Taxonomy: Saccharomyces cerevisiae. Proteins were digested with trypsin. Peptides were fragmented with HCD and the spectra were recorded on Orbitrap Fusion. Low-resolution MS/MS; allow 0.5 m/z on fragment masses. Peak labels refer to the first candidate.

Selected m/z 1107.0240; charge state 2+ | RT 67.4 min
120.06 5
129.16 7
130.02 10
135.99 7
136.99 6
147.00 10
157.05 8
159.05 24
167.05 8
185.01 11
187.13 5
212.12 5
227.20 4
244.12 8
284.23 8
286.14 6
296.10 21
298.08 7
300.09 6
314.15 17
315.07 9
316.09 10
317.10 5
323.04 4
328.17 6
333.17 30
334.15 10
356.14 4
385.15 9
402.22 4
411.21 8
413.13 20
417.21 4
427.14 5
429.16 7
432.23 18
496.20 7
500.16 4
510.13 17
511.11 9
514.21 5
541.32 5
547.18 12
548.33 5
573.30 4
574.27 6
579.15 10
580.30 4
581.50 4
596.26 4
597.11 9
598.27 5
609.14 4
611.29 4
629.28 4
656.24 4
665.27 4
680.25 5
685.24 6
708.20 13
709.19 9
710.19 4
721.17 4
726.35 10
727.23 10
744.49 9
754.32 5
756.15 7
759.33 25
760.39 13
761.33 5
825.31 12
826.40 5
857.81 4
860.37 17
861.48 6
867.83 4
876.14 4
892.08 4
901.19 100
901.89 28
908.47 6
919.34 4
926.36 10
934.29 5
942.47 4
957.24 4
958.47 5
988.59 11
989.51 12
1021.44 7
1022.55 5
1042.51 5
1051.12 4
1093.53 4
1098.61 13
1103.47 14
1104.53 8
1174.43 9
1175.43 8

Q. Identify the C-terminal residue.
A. Lysine, written K.

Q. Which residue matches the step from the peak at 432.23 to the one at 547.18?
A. The two peaks differ by 114.95; this matches aspartate (D), residue mass 115.03.

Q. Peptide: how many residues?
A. The peptide is 19 residues long.

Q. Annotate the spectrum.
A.
m/z 147.00: y1 +K
m/z 333.17: y2 +W
m/z 432.23: y3 +V
m/z 547.18: y4 +D
m/z 759.33: y6 +PD
m/z 860.37: y7 +T
m/z 988.59: y8 +K
m/z 1103.47: y9 +D
m/z 1174.43: y10 +A
m/z 744.49: y13²⁺ +VTL
m/z 901.19: y16²⁺ +PSE
m/z 958.47: y17²⁺ +D
m/z 298.08: b2 +[Gln->pyro-Glu]-QW
m/z 413.13: b3 +D
m/z 510.13: b4 +P
m/z 597.11: b5 +S
m/z 726.35: b6 +E
m/z 825.31: b7 +V
m/z 926.36: b8 +T
m/z 129.16: y1-H2O
m/z 130.02: y1-NH3
m/z 316.09: y2-NH3
m/z 579.15: b5-H2O
m/z 708.20: b6-H2O
m/z 1021.44: b9-H2O
m/z 1093.53: b10-NH3
m/z 385.15: a3
m/z 159.05: immonium W
m/z 548.33: y4+i
m/z 760.39: y6+i
m/z 826.40: b7+i
m/z 861.48: y7+i
m/z 1104.53: y9+i
m/z 1175.43: y10+i

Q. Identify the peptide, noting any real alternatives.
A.
1. [Gln->pyro-Glu]-QWDPSEVTLADKTPDDVWK (very strong, 99%)

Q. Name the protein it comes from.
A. Zinc-regulated transporter 1 (ZRT1, P32804), residues 11 to 29.